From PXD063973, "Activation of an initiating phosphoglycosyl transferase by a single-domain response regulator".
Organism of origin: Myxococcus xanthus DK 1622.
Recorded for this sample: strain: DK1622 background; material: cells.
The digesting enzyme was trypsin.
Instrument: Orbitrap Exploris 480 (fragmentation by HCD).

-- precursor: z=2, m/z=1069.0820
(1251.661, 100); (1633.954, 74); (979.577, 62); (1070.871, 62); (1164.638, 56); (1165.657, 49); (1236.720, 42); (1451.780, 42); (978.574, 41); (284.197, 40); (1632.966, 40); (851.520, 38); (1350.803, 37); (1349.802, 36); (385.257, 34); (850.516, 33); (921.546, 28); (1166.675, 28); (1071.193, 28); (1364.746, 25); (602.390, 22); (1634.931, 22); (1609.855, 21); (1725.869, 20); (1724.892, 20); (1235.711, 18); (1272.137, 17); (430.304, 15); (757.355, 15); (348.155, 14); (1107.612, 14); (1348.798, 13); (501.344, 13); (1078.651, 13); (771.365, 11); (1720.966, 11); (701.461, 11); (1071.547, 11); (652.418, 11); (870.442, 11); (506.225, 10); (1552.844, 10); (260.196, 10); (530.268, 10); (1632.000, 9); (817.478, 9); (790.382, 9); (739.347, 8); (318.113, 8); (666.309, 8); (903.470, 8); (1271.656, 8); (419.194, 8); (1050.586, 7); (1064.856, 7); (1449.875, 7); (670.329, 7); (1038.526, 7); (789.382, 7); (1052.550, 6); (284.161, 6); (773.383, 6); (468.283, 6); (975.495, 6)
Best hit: AFEASPSVIASVGAPTPAVPLR
Certainty: 90%
PTMs: none; Formula: C97H157N25O29; Theoretical neutral mass: 2136.1579 Da; Precursor mass error: -4.0 ppm; Matched intensity: 16%; Bond coverage: 10 of 21; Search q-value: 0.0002; Protein: Serine/threonine protein kinase (MXAN_6570, Q1CY31); Residues: 541-562; Order not fixed by the main ion series: A1-E3, P6-V8, A10-V12, P15-T16, P17-V19, P20-R22
What each peak is: y3 (385.257), y6 (652.418), y8 (850.516), y9 (921.546), y10 (978.574), y13 (1235.711), y14 (1348.798), b3 (348.155), b4 (419.194), b5 (506.225), b8 (789.382), b8-H2O (771.365)
Likely interfering peptide: VLAMDGTSISGGEGYVTAGLLK, charge 2, m/z 1070.06; its peaks: y2 (260.196), b3 (284.197), y4 (430.304), y5 (501.344), b5 (530.268), y6 (602.390), y7 (701.461), y10 (1050.586), y11 (1107.612), y13 (1251.661), y14 (1364.746), y15 (1451.780), y17 (1609.855)